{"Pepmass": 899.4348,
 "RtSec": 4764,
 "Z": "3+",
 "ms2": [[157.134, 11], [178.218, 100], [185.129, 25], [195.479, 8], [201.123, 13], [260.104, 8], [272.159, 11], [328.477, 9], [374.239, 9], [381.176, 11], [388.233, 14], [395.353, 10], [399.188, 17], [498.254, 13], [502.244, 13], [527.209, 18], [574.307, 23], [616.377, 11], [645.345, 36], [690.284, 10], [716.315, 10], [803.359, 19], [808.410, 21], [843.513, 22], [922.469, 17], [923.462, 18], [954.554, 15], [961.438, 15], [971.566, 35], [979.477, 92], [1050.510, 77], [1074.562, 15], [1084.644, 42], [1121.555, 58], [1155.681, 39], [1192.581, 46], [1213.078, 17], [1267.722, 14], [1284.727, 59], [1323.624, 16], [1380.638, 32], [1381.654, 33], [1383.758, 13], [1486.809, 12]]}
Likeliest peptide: IASPEGQDYLK[+114.0429]GMAAAGNYAWVNR (secure)
Modifications: a diglycine remnant of ubiquitin on K11; Precursor mass error: +0.5 ppm; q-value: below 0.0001; Protein match: RNA-splicing ligase RtcB homolog (RTCB, Q9Y3I0); Residues: 298-321; Protein's organism: Homo sapiens; Measured neutral mass: 2695.283 Da; Residues the ladder does not order: I1-A2, P4-E5, G6-Y9, L10-K11, V22-R24
Labelled peaks:
157.13 a2
185.13 b2
260.10 internal-GMA
272.16 b3
388.23 y3
498.25 b5
502.24 internal-K[+114.0429]GMA
527.21 internal-PEGQD
574.31 y4
645.35 y5
808.41 y6
922.47 y7
961.44 b9
979.48 y8
1050.51 y9
1121.56 y10
1192.58 y11
1213.08 y21(2+)
1323.62 y12
1380.64 y13

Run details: Sample from Homo sapiens. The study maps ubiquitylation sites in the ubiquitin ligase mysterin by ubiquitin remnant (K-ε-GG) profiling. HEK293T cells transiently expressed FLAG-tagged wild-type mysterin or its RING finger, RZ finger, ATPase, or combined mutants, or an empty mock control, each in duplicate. Recorded for this sample: strain: HEK293T; material: cells; genotype: mysterin RING finger and RZ finger mutant (H4014N/H4509A) overexpression; extract: K-ε-GG ubiquitin remnant peptide enrichment. The peptides result from digestion with trypsin. Fragment spectra were generated by HCD and measured on Orbitrap Fusion Lumos.